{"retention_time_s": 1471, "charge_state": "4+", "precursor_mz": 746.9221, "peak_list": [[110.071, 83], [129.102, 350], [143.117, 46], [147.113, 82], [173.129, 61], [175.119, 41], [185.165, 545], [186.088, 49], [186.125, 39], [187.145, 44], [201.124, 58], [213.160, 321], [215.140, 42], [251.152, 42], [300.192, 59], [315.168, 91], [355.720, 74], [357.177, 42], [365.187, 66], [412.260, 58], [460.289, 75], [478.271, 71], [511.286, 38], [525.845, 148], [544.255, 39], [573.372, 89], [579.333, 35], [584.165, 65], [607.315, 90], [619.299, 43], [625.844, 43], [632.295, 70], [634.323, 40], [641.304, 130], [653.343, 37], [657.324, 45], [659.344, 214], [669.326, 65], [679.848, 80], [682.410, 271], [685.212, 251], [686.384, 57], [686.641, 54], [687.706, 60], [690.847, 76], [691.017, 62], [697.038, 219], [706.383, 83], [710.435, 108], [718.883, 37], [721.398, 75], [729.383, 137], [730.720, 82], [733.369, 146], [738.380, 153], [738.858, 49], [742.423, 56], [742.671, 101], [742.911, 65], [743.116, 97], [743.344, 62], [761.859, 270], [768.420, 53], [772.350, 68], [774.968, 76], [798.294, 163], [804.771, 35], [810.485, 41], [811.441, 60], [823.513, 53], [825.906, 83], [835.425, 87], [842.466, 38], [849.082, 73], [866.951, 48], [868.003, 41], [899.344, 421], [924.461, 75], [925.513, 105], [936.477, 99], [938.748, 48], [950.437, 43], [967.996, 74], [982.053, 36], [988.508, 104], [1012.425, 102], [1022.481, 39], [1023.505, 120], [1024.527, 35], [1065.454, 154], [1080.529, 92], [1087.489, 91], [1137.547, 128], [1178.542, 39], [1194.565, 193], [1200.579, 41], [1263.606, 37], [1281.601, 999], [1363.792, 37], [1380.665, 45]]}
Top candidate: LEGHGKVSITLDDAGKPTDVKLHITALR
ID confidence: near certain
Next best: n/a
Modified residues: none; Calculated monoisotopic mass: 2983.6455 Da; Precursor mass error: +4.6 ppm; Explained intensity: 21%; Protein: F420-non-reducing hydrogenase subunit alpha (vhuA, Q6LWL5); Taxon: Methanococcus maripaludis; Precursor neutral mass: 2983.659 Da
Peak labels: 110.071 -> immonium H, 175.119 -> y1, 215.140 -> a2, 355.720 -> y6^2, 412.260 -> y7^2, 460.289 -> y4, 525.845 -> y9^2, 573.372 -> y5, 625.844 -> b12^2, 682.410 -> y12^2, 686.384 -> y26^4, 686.641 -> y26^4 iso1, 710.435 -> y6, 718.883 -> b14^2, 721.398 -> b7, 738.380 -> b15-H2O^2, 742.423 -> p-H2O^4, 742.671 -> p-NH3^4, 774.968 -> y14^2, 804.771 -> b23^3, 810.485 -> y15^2, 811.441 -> b16^2, 823.513 -> y7, 842.466 -> b24^3, 868.003 -> y16^2, 925.513 -> y17^2, 967.996 -> b19^2, 982.053 -> y18^2, 1363.792 -> y12
Another precursor seems to contribute: IVSGGGSTEVELSMK (2+, m/z 747.38): 147.113 -> y1, 213.160 -> b2, 300.192 -> b3, 365.187 -> y3, 478.271 -> y4, 607.315 -> y5, 706.383 -> y6, 835.425 -> y7, 936.477 -> y8, 1023.505 -> y9, 1080.529 -> y10, 1137.547 -> y11, 1194.565 -> y12, 1281.601 -> y13, 1380.665 -> y14

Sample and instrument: Species in the dataset: Nitratidesulfovibrio vulgaris str. Hildenborough and Methanococcus maripaludis S2. Experimental condition: treatment: monoculture; material: whole cells; medium: CCMA medium, anaerobic, 37 °C; time: stationary phase. Protein digestion was performed with trypsin. Mass spectrometer: Orbitrap Exploris 480. Fragmentation method: HCD.